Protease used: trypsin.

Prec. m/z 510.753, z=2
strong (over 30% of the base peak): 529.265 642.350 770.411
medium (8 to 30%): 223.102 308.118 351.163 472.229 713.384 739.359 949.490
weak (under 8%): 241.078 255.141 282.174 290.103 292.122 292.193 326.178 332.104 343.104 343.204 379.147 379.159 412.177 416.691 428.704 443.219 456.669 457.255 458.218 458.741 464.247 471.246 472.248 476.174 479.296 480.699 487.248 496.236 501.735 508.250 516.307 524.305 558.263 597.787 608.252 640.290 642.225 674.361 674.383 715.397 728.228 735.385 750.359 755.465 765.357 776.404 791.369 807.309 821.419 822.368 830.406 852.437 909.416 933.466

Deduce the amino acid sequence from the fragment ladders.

Taking the precursor at m/z 510.753 with its charge of 2+, we get a neutral mass of 1019.491 Da.

With water plus a proton (19.018) as the starting point, the y ladder from the C-terminus reads:
y(n) 343.204: +324.186 = a gap, left open
y(n) 472.248: +129.044 = E
y(n) 529.265: +57.017 = G
y(n) 642.350: +113.085 = L/I
y(n) 713.384: +71.034 = A
y(n) 770.411: +57.027 = G
y(n) 933.466: +163.055 = Y
Delta mass, final y ion to intact peptide (MH+): 87.03 = S

Reading from the N-terminal end, the b series starts at a proton (1.007):
b(n) 308.118: +307.111 = a gap that may be C(+57.02) + F (this step gives no order)
b(n) 379.159: +71.041 = A

Result: SYGALGE<324.186>, incomplete where a mass is shown. Read L as L or I.

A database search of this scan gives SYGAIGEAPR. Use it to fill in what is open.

APR accounts for the 324.186 gap (calc. 324.191).
The peptide's calculated mass is 1019.504 Da.

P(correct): 99%
What each peak is:
223.102	a2
255.141	y2-NH3
308.118	b3
326.178	y3-NH3
343.204	y3
351.163	a4
379.159	b4
472.248	y4
529.265	y5
642.350	y6
713.384	y7
770.411	y8
933.466	y9